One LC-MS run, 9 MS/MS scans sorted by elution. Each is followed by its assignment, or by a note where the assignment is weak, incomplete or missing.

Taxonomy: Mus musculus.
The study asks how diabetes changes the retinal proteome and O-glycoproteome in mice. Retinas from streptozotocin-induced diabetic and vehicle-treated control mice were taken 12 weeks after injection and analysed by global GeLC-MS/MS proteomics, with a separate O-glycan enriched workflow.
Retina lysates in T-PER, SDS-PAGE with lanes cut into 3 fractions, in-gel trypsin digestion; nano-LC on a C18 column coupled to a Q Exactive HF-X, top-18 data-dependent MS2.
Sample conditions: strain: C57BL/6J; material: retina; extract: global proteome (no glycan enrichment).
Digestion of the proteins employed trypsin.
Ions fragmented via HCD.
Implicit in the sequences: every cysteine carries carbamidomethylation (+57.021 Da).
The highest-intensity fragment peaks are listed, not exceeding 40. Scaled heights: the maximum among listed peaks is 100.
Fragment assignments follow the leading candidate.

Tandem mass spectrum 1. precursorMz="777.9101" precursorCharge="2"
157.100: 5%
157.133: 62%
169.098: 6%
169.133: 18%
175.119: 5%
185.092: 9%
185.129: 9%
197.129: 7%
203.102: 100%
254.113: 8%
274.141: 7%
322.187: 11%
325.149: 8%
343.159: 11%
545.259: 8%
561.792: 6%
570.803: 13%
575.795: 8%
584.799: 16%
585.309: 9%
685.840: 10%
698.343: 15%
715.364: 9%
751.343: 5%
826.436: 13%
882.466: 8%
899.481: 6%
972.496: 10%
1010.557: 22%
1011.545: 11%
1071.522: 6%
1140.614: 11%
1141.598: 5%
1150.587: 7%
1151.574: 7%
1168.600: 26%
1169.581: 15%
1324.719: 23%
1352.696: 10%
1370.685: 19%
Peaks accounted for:
203.10 → y2
157.13 → a2
1324.72 → a13
1010.56 → b9
1370.69 → y13
169.13 → internal PV-28
698.34 → internal PVSREE
343.16 → y4-18
1352.70 → b13
685.84 → y13^2
185.13 → b2
185.09 → y2-18
545.26 → y6
882.47 → b8
197.13 → internal PV
274.14 → y3
169.10 → internal AP
Shortlist:
* AIPVSREEKPSSAPS, probability 0.80

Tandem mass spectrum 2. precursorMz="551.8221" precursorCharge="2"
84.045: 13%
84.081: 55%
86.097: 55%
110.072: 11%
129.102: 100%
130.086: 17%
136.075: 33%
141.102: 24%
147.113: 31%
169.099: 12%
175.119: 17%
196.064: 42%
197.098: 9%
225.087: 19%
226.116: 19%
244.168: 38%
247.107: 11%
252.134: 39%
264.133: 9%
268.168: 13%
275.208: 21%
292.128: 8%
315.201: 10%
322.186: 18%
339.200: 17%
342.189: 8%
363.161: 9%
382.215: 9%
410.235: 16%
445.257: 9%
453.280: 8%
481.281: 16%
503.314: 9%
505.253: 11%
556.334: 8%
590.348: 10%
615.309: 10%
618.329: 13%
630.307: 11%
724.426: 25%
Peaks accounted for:
129.10 → y1-18
84.08 → K-17 immonium
86.10 → L/I immonium
136.08 → Y immonium
147.11 → y1
275.21 → y2
339.20 → internal LD(-18.01)K
130.09 → y1-17
84.05 → Q-17 immonium
618.33 → b5
505.25 → b4
445.26 → y7^2
342.19 → b3
Shortlist:
* GRQYLLD(-18.01)KK, probability 0.85
Error: +0.2 ppm
Explained intensity: 47%
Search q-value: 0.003
Taxon: Mus musculus

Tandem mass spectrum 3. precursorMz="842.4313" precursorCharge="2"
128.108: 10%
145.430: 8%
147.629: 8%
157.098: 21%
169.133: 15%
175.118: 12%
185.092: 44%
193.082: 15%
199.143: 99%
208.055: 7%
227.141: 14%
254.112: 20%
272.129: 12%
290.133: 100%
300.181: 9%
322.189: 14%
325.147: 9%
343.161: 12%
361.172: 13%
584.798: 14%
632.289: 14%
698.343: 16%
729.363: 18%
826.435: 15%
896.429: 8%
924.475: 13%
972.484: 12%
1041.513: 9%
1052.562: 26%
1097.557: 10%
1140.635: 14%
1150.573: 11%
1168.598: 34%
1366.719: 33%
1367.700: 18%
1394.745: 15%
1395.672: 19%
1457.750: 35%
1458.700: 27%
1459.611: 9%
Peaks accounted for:
290.13 → y3
199.14 → a2
185.09 → internal PS
1457.75 → y14
1052.56 → b9
157.10 → internal PS-28
729.36 → y14^2
698.34 → internal PVSREE
1394.75 → b13
193.08 → y2
632.29 → y7
227.14 → b2
924.48 → b8
361.17 → y4
272.13 → y3-18
343.16 → y4-18
Shortlist:
* (+42.01)-AIPVSREEKPSSAPSS, probability 0.35

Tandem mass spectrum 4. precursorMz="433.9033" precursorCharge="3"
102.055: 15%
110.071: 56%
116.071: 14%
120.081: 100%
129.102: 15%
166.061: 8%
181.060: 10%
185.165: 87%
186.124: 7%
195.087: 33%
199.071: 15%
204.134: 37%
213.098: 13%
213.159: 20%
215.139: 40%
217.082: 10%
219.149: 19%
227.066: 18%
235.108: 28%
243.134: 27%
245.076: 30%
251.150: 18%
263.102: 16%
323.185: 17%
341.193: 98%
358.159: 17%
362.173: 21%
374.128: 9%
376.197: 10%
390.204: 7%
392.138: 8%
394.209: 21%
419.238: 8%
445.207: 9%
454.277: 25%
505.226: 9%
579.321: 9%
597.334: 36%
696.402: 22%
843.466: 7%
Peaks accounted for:
120.08 → F immonium
341.19 → y3
185.17 → a2
110.07 → H immonium
215.14 → internal LE-28
204.13 → y2
597.33 → y5
195.09 → internal HG
245.08 → internal ED
235.11 → internal DF-28
243.13 → internal LE
454.28 → y4
696.40 → y6
394.21 → internal E(+14.02)IH
362.17 → internal DFV
213.16 → b2
227.07 → internal ED-18
251.15 → internal IH
323.19 → y3-18
358.16 → internal LED
263.10 → internal DF
129.10 → y1-18
102.06 → E immonium
217.08 → internal ED-28
376.20 → internal E(+14.02)IH-18
505.23 → internal LEDF
579.32 → y5-18
390.20 → internal FVE(+14.02)
186.12 → y2-18
843.47 → y7
Shortlist:
* VLEDFVE(+14.02)IHGK, probability 0.90
Error: +0.8 ppm
Explained intensity: 88%
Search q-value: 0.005
Taxon: Mus musculus

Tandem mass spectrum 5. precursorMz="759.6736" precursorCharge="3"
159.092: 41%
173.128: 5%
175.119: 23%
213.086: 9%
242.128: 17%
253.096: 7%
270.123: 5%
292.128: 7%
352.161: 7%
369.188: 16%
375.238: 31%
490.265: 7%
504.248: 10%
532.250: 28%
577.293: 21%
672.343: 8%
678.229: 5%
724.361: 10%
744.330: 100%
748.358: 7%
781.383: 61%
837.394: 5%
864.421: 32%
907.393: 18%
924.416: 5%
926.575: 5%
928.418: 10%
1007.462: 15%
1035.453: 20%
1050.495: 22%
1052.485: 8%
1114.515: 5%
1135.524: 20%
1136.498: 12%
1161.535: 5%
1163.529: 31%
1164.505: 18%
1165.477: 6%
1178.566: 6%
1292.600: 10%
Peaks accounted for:
744.33 → b6
781.38 → y7
159.09 → W immonium
864.42 → y8-64
375.24 → y3
532.25 → b4
175.12 → y1
1050.50 → y9-64
577.29 → y5
1035.45 → b8
907.39 → b7
369.19 → b3
1007.46 → a8
724.36 → y6
928.42 → y8
213.09 → internal PD
490.27 → y4
292.13 → internal YQ
352.16 → b3-17
1178.57 → y10-64
Shortlist:
* (+26.02)-RGEYPDYQQWM(+15.99)GFSDSIR, probability 0.85
Error: +1.4 ppm
Explained intensity: 72%
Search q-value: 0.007

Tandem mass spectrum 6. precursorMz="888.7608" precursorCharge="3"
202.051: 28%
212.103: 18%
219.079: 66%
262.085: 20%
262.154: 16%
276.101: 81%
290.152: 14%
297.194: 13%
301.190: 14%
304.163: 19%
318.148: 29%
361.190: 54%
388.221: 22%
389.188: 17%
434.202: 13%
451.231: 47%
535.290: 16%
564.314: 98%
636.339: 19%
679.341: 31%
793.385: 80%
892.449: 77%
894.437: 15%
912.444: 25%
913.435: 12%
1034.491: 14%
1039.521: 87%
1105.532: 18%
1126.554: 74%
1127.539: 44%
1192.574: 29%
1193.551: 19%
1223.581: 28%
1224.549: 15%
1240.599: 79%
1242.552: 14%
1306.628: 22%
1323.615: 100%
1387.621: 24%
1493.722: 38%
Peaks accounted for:
1192.57 → y12
912.44 → b9
388.22 → y4
636.34 → y6
1105.53 → y11
535.29 → y5
894.44 → b9-18
1034.49 → y10
301.19 → y3
Shortlist:
* LPSNVDQSALSCSLSAD(-18.01)GMLTFSGPK, probability 0.35

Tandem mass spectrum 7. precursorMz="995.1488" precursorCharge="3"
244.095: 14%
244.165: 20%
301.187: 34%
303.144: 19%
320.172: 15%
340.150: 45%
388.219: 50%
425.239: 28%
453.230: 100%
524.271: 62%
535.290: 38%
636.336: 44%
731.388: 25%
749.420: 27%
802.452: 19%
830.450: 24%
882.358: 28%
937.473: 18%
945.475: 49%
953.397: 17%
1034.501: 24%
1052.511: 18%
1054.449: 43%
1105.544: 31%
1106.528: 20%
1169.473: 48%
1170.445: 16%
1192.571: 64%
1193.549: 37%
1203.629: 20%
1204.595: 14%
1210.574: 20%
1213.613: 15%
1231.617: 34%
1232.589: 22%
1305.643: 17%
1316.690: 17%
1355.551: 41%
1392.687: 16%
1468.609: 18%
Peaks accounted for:
1192.57 → y12
388.22 → y4
945.48 → b8
636.34 → y6
535.29 → y5
301.19 → y3
1231.62 → b11
1105.54 → y11
749.42 → y7
731.39 → b6
830.45 → b7
1034.50 → y10
244.17 → y2
303.14 → b2-17
1052.51 → b20^2
937.47 → y9
1305.64 → y13
1392.69 → y14
320.17 → b2
1213.61 → b11-18
244.10 → internal DQ
Shortlist:
* YRLPSNVDQSALSCSLSAD(-18.01)GMLTFSGPK, probability 0.80
* YRLPSNVDQSALSCSLS(-18.01)ADGMLTFSGPK, probability 0.05
Taxon: Mus musculus

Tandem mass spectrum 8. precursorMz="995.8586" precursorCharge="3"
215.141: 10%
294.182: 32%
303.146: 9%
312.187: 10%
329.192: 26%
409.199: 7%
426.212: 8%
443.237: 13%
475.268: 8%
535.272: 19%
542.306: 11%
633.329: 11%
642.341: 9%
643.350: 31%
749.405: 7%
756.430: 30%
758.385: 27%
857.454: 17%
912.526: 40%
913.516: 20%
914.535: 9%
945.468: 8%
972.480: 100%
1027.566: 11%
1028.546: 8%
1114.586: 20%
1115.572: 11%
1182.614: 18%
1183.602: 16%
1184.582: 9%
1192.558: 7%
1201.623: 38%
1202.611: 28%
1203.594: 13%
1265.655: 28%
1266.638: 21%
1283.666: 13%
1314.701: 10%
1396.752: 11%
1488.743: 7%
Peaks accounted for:
972.48 → b8
912.53 → y9
1201.62 → y12
643.35 → b5
756.43 → y7
1265.66 → b11-18
758.39 → b6
329.19 → y3
1266.64 → b11-17
1114.59 → y11
535.27 → b9^2
1182.61 → b10
857.45 → b7
1183.60 → y12-18
1283.67 → b11
443.24 → y4
542.31 → y5
1115.57 → b21^2
1027.57 → y10
1396.75 → b12
633.33 → b11-18^2
1314.70 → y13
215.14 → internal LT
1184.58 → y12-17
642.34 → b11^2
475.27 → b3
426.21 → y4-17
749.41 → b13^2
Shortlist:
* (+42.01)-YRIPADVDPLTITSSLSSDGVLTVNGPR, probability 0.80

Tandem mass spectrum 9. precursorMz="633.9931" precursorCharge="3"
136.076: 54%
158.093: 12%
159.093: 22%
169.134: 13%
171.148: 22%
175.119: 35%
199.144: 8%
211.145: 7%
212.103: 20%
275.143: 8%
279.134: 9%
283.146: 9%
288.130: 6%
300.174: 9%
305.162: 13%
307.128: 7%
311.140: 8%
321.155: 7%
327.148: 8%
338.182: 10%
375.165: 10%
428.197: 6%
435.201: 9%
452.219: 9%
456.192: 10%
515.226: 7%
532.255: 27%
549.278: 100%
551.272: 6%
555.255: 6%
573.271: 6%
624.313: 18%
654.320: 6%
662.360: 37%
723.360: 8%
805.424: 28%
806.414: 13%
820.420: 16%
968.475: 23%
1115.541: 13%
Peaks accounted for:
549.28 → y4
136.08 → Y immonium
662.36 → y5
175.12 → y1
805.42 → y6
532.26 → y4-17
968.48 → y7
159.09 → W immonium
171.15 → a2
212.10 → internal PN
1115.54 → y8
158.09 → y1-17
338.18 → y2
375.17 → internal PNY
452.22 → y3
283.15 → internal FY-28
435.20 → y3-17
279.13 → internal YE(+14.02)-28
311.14 → internal FY
275.14 → y4^2
199.14 → b2
211.15 → internal LP
321.16 → y2-17
307.13 → internal YE(+14.02)
654.32 → b6-18
Shortlist:
* VVEGTWIFYE(+14.02)LPNYR, probability 0.90
Error: +0.4 ppm
Explained intensity: 78%
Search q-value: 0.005
Taxon: Mus musculus